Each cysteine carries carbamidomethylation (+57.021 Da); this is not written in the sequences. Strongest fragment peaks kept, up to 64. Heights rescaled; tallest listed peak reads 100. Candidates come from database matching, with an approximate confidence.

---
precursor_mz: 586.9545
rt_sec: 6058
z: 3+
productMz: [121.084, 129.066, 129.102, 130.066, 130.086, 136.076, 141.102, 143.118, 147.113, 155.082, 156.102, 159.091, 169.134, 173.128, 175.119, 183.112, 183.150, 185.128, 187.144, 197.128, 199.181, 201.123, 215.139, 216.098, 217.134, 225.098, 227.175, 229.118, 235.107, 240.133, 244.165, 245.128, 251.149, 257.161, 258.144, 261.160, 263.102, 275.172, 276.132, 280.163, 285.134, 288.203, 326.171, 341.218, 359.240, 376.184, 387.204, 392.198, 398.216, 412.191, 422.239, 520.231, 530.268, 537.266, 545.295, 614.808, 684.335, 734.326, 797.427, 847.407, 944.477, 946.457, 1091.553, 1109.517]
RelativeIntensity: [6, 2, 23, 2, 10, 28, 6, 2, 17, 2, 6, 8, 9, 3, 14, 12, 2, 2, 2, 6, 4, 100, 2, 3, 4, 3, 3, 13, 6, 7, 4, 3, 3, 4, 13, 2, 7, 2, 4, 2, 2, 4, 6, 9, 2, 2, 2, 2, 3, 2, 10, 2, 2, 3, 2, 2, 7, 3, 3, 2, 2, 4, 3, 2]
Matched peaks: 129.102 y(1)-H2O | 130.086 y(1)-NH3 | 147.113 y(1) | 187.144 internal LT-CO | 197.128 internal LT-H2O | 201.123 a(2) | 215.139 internal LT | 216.098 internal TN | 225.098 internal SH | 229.118 b(2) | 235.107 internal FD-CO | 257.161 y(2)-H2O | 258.144 y(2)-NH3 | 261.160 internal FL | 263.102 internal FD | 275.172 y(2) | 276.132 internal FQ | 285.134 internal HF | 376.184 internal LFD | 422.239 y(3) | 537.266 y(4) | 614.808 y(9) 2+ | 684.335 y(5) | 734.326 b(12)-NH3 2+ | 944.477 y(7) | 1091.553 y(8)
Peptide: DLTNSHFFLFDFQK
Probability: 99%
Mods: none | Calculated mass: 1757.8413 Da | Explained intensity: 58% | Bonds covered: 9 of 13 | Protein match: Ribosomal RNA-processing protein 8 (RRP8, O43159) | Location: 418-431 | Species: Homo sapiens | Neutral mass: 1757.842 Da

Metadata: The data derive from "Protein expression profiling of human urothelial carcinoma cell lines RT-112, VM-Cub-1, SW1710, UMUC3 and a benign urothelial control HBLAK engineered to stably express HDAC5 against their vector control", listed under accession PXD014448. Organism: Homo sapiens. Conditions of this sample: strain: VM-CUB-1; material: cultured cells; genotype: empty vector control; health: urothelial carcinoma; medium: DMEM GlutaMAX with 10% fetal calf serum. Peptides were produced with trypsin as the protease. MS/MS on Q Exactive, fragmentation by HCD.